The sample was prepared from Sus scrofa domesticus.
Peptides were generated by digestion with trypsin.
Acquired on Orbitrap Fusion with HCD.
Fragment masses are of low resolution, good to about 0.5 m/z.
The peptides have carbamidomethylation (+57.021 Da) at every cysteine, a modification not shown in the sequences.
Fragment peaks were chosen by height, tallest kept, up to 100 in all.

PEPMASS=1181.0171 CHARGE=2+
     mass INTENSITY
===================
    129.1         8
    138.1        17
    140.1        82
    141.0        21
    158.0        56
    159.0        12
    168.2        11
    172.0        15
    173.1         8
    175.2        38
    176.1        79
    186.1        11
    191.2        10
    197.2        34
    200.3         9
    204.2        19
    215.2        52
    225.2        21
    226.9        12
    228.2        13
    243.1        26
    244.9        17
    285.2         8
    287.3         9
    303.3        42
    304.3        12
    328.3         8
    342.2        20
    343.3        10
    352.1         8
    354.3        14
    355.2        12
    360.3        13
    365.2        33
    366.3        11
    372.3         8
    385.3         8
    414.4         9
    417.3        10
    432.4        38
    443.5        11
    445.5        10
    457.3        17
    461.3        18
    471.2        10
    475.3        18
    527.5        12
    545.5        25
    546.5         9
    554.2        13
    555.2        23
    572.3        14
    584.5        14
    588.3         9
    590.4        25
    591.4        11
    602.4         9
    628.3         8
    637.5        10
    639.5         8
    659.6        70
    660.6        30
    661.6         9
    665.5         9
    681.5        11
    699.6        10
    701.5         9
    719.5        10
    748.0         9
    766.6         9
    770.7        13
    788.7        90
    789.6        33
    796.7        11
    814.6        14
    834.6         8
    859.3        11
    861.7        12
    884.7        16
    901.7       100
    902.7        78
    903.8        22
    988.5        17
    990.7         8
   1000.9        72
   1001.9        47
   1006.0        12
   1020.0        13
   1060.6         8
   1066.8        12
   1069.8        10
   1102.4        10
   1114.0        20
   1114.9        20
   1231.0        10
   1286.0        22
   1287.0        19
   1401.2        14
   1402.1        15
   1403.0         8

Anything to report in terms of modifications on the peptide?
None to report.

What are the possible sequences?
* ELEDDDDEDGDIVLENLEQR, probability 99%

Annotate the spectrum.
175.2 y1; 215.2 a2; 225.2 b2-H2O; 303.3 y2; 354.3 b3-H2O; 372.3 b3; 414.4 y3-H2O; 432.4 y3; 545.5 y4; 546.5 y4 M+1; 584.5 b5-H2O; 602.4 b5; 659.6 y5; 660.6 y5 M+1; 699.6 b6-H2O; 788.7 y6; 789.6 y6 M+1; 901.7 y7; 1000.9 y8; 1001.9 y8 M+1; 1114.0 y9; 1286.0 y11; 1287.0 y11 M+1

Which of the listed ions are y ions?
y1, y2, y3, y4, y5, y6, y7, y8, y9 and y11.